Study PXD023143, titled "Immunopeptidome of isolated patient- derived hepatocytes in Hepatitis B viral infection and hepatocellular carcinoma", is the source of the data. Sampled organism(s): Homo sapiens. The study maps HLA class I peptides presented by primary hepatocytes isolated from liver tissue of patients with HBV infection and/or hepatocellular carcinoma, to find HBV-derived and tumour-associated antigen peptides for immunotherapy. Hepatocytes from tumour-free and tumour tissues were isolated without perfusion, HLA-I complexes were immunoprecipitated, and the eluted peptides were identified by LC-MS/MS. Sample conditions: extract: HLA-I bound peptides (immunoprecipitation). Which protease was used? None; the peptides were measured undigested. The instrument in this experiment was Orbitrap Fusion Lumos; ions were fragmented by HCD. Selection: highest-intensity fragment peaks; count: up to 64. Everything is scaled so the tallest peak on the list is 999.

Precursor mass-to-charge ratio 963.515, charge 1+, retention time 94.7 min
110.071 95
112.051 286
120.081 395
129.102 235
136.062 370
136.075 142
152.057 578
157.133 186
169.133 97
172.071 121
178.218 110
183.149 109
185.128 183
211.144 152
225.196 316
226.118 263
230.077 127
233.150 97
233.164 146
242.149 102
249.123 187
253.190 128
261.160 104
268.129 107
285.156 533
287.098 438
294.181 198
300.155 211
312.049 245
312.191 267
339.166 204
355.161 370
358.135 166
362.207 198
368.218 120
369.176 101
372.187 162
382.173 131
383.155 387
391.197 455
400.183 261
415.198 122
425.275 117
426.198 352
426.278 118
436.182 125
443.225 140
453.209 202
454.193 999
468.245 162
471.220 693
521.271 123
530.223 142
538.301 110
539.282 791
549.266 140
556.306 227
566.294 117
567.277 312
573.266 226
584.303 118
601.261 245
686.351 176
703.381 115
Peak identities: immonium F at 120.081 | a2 at 157.133 | b2 at 185.128 | y2 at 233.150 | int(NGL) at 285.156 | int(DNG) at 287.098 | b3 at 300.155 | y3-H2O at 362.207 | int(LDNG) at 400.183 | a5 at 443.225 | b5-H2O at 453.209 | b5-NH3 at 454.193 | b5 at 471.220 | a6 at 556.306 | b6-H2O at 566.294 | b6-NH3 at 567.277 | b6 at 584.303
Suggested sequence: ALDNGLFTL
Probability: 98%
Modified residues: none
Formula: C44H70N10O14
Calculated mass: 962.5073 Da
Share of listed intensity explained: 36%
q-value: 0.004
Precursor neutral mass: 962.508 Da